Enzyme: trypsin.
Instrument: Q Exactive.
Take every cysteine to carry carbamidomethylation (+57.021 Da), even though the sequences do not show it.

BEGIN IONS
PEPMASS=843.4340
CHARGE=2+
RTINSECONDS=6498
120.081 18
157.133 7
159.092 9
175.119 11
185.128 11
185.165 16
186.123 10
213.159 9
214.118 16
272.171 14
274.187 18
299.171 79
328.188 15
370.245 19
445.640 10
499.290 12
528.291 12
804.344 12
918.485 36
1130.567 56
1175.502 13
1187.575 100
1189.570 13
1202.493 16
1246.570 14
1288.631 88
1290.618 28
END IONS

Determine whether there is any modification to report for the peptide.
No.

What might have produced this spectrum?
1. ALNVTGPDGSFVQGAPR | 99%

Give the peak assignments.
1187.58	y12
1288.63	y13
299.17	b3
1130.57	y11
918.49	y9
120.08	imm(F)
214.12	int(NV)
272.17	y2
528.29	y5
499.29	b5
175.12	y1
185.13	b2
186.12	int(NV-CO)
157.13	a2

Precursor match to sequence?
Calculation gives m/z 843.4339, hence an error of +0.1 ppm.